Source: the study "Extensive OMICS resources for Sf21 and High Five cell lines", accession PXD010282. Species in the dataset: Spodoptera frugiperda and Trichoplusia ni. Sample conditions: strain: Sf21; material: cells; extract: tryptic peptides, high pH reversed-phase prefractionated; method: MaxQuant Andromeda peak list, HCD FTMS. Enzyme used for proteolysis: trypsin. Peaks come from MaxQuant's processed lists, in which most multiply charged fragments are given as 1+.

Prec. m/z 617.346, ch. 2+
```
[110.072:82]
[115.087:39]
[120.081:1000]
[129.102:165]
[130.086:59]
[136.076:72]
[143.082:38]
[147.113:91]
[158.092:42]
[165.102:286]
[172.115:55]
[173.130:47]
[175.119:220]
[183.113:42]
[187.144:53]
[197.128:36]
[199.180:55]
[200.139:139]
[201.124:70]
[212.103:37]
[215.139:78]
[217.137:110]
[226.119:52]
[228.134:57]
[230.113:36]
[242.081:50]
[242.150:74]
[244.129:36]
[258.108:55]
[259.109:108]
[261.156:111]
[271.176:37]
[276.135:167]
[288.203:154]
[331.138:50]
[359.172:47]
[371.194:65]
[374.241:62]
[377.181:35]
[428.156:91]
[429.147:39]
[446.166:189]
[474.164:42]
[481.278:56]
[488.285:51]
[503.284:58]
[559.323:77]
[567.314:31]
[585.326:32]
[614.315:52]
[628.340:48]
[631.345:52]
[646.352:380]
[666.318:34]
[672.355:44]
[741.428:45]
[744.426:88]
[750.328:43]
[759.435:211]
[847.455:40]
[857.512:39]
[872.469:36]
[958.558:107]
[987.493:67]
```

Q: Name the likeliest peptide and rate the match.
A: FQTLLQELNK (prob. 0.99)

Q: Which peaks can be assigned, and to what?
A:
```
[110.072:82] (unassigned)
[115.087:39] (unassigned)
[120.081:1000] (Imm-F)
[129.102:165] (y1-H2O)
[130.086:59] (y1-NH3)
[136.076:72] (unassigned)
[143.082:38] (unassigned)
[147.113:91] (y1)
[158.092:42] (unassigned)
[165.102:286] (unassigned)
[172.115:55] (unassigned)
[173.130:47] (unassigned)
[175.119:220] (unassigned)
[183.113:42] (unassigned)
[187.144:53] (unassigned)
[197.128:36] (unassigned)
[199.180:55] (unassigned)
[200.139:139] (unassigned)
[201.124:70] (unassigned)
[212.103:37] (unassigned)
[215.139:78] (unassigned)
[217.137:110] (unassigned)
[226.119:52] (unassigned)
[228.134:57] (unassigned)
[230.113:36] (unassigned)
[242.081:50] (unassigned)
[242.150:74] (unassigned)
[244.129:36] (y2-NH3)
[258.108:55] (unassigned)
[259.109:108] (b2-NH3)
[261.156:111] (y2)
[271.176:37] (unassigned)
[276.135:167] (b2)
[288.203:154] (unassigned)
[331.138:50] (unassigned)
[359.172:47] (b3-H2O)
[371.194:65] (int. LQE)
[374.241:62] (y3)
[377.181:35] (b3)
[428.156:91] (unassigned)
[429.147:39] (unassigned)
[446.166:189] (unassigned)
[474.164:42] (unassigned)
[481.278:56] (unassigned)
[488.285:51] (unassigned)
[503.284:58] (y4)
[559.323:77] (unassigned)
[567.314:31] (unassigned)
[585.326:32] (unassigned)
[614.315:52] (y5-NH3)
[628.340:48] (unassigned)
[631.345:52] (y5)
[646.352:380] (unassigned)
[666.318:34] (unassigned)
[672.355:44] (unassigned)
[741.428:45] (unassigned)
[744.426:88] (y6)
[750.328:43] (unassigned)
[759.435:211] (unassigned)
[847.455:40] (unassigned)
[857.512:39] (y7)
[872.469:36] (unassigned)
[958.558:107] (y8)
[987.493:67] (unassigned)
```

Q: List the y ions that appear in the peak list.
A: y1, y2, y3, y4, y5, y6, y7 and y8.